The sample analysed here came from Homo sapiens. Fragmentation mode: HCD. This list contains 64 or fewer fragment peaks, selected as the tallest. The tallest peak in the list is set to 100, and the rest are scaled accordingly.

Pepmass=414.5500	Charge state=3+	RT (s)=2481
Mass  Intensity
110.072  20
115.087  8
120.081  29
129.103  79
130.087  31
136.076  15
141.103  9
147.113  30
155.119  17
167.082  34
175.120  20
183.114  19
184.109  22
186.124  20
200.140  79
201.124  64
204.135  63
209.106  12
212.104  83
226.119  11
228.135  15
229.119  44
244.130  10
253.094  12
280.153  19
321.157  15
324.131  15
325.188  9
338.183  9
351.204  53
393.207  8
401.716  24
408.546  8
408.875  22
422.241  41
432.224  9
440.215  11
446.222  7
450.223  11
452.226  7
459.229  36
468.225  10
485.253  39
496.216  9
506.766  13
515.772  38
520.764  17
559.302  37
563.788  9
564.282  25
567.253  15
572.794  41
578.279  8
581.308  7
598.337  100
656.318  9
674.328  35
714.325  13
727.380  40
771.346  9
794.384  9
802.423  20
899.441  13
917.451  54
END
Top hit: PNIDKDHAFGK
Conf.: 99%
Modified residues: none; Theoretical neutral mass: 1240.6200 Da; Bond coverage: 10 of 10; Observed mass: 1240.628 Da
Peak labels: y1 147.113, y2 204.135, y3 351.204, y4 422.241, y5 559.302, y5 2+ 280.153, y6 674.328, y7 802.423, y7 2+ 401.716, y8 917.451, y8 2+ 459.229, y9 2+ 515.772, y10 2+ 572.794, b2 212.104, b3 325.188, b4 440.215, b8 2+ 446.222, y1-H2O 129.103, y1-NH3 130.087, y2-H2O 186.124, y6-H2O 656.318, y8-H2O 899.441, y8-H2O 2+ 450.223, y9-H2O 2+ 506.766, y10-H2O 2+ 563.788, y10-NH3 2+ 564.282, a2 184.109, precursor-H2O 3+ 408.546, precursor-NH3 3+ 408.875, int. NI-CO 200.140, int. ID-CO 201.124, int. HA 209.106, int. NI 228.135, int. ID 229.119, int. DK 244.130, int. DH 253.094, int. DHA 324.131, int. KDHA 452.226, int. DKDH 496.216, Imm-H 110.072, Imm-F 120.081